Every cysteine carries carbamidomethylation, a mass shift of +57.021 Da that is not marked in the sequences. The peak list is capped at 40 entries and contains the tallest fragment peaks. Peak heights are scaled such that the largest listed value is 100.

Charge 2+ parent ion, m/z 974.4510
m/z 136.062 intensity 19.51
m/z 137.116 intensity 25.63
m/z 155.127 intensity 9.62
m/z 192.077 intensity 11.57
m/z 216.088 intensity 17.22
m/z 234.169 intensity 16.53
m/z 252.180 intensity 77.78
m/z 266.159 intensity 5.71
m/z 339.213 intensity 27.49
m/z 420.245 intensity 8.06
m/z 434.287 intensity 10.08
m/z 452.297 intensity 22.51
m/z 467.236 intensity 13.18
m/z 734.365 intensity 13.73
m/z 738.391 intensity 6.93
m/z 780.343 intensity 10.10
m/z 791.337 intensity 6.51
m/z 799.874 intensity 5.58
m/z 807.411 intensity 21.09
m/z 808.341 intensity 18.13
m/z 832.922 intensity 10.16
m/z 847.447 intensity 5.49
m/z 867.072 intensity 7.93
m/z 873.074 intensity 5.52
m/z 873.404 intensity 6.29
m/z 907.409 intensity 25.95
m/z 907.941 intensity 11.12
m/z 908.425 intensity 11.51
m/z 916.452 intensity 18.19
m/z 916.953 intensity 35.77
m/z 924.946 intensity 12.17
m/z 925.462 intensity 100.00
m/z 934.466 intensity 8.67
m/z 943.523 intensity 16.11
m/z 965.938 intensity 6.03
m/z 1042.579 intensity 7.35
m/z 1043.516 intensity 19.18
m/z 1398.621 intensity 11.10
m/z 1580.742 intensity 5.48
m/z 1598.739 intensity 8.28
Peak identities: 155.13 = y1 +K(+8) | 252.18 = y2 +P | 339.21 = y3 +S | 452.30 = y4 +L | 738.39 = y7 +NGD | 808.34 = b8 | 907.41 = b9 +V | 1043.52 = b10 +K(+8) | 137.12 = y1-H2O | 234.17 = y2-H2O | 434.29 = y4-H2O | 807.41 = y8-H3PO4 | 943.52 = y9-H3PO4 | 1042.58 = y10-H3PO4 | 832.92 = y16-H3PO4^2 | 873.40 = y16-NH3^2 | 1398.62 = b14-H3PO4 | 1598.74 = b16-H3PO4 | 799.87 = b16-H3PO4^2 | 780.34 = a8 | 925.46 = p-H3PO4^2 | 965.94 = p-NH3^2 | 908.43 = b9 iso1
Proposed sequence: ANGQENGHVK(+8)S(ph)NGDLSPK(+8), 0.98
Modifications: a heavy SILAC label on K10, phosphorylation on S11 and a heavy SILAC label on K18
Calculated mass: 1946.8818 Da
Mass error: +2.9 ppm
Bond coverage: 8 of 17
Taxon: Homo sapiens
Measured neutral mass: 1946.887 Da

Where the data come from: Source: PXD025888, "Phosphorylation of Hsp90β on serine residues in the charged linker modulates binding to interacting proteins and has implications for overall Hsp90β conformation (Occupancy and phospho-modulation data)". Sample species: Homo sapiens. Spectra from Orbitrap Fusion.